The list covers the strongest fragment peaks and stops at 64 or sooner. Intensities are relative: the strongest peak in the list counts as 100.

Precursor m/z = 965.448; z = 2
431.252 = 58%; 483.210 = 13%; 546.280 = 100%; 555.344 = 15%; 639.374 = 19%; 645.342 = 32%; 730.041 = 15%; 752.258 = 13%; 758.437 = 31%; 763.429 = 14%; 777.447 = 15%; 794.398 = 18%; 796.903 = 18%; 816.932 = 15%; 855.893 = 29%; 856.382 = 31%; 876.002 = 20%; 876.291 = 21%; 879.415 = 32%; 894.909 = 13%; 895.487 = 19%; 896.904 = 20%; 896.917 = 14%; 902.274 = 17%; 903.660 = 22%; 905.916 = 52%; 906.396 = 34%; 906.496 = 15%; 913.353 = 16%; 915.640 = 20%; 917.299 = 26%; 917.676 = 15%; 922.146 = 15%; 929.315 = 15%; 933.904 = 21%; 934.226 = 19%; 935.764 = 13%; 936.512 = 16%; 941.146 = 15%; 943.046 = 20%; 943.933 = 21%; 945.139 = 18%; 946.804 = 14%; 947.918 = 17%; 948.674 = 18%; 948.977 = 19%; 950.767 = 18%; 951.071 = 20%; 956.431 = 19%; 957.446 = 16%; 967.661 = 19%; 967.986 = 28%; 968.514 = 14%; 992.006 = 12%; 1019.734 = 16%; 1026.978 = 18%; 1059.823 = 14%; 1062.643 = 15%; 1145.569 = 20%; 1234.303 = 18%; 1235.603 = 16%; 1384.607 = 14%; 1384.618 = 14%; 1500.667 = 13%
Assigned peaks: 431.252 y4+, 546.280 y5+ +D, 645.342 y6+ +V, 758.437 y7+ +L, 1145.569 y10+ +EEE, 879.415 y15++, 1384.607 b12+, 905.916 b16++, 896.904 b16-H2O++, 956.431 p-H2O++
Ranking:
1. GDPKEEEEEELVDPLTT | highly likely
Modifications: none; Molecular formula: C81H128N18O36; Calculated mass: 1928.8739 Da; Explained intensity: 28%; Bond coverage: 7 of 16; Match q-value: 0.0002; From protein: Cytochrome b-c1 complex subunit 6, mitochondrial (Uqcrh, P99028); Species: Mus musculus; Measured neutral mass: 1928.881 Da

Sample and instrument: Sample: Mus musculus. Experimental condition: material: liver; extract: endogenous peptide extract. A protease was not used on the sample before the peptides were measured. Instrument for these spectra: timsTOF HT.